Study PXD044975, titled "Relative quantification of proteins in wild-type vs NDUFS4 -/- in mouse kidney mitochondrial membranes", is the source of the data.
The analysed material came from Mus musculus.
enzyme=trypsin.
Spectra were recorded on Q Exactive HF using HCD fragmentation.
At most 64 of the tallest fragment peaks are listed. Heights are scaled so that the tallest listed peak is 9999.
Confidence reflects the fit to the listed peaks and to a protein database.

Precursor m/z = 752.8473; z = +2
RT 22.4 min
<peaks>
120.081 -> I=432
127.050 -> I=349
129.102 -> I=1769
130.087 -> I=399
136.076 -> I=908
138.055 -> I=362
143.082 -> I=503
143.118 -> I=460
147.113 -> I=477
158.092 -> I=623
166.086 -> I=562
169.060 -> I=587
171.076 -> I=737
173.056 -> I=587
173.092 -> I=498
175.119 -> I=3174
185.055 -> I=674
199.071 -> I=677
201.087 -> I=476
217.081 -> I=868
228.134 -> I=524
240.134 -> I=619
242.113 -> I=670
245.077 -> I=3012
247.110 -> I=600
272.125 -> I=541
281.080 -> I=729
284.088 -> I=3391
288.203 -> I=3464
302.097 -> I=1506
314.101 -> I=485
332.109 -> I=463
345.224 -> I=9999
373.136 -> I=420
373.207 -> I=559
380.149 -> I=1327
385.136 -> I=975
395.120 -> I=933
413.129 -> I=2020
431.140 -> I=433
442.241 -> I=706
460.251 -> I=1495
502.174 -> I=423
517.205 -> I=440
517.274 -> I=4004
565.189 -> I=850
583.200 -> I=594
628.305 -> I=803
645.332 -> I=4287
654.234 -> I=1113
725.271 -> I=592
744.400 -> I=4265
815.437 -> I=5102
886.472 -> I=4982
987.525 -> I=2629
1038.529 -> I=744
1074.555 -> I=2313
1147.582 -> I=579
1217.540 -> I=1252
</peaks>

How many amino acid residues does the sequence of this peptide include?
15 residues in total.

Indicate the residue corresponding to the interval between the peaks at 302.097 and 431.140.
The peaks are 129.043 apart, matching glutamate (E) with residue mass 129.043.

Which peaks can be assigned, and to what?
175.119 [y1]; 288.203 [y2]; 345.224 [y3]; 460.251 [y4]; 517.274 [y5]; 645.332 [y6]; 744.400 [y7]; 815.437 [y8]; 886.472 [y9]; 987.525 [y10]; 1074.555 [y11]; 302.097 [b3]; 431.140 [b4]; 158.092 [y1-NH3]; 442.241 [y4-H2O]; 628.305 [y6-NH3]; 169.060 [b2-H2O]; 284.088 [b3-H2O]; 413.129 [b4-H2O]; 143.082 [internal-AA]; 173.056 [internal-GD]; 173.092 [internal-TA]; 199.071 [internal-ES-H2O]; 217.081 [internal-ES]; 228.134 [internal-VQ]; 245.077 [internal-DE]; 314.101 [internal-DES-H2O]; 332.109 [internal-DES]

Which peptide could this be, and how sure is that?
- EGDESTAAVQGN[Deamidated]GLR (0.99)

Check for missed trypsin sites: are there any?
It has none.

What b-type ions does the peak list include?
b3 and b4.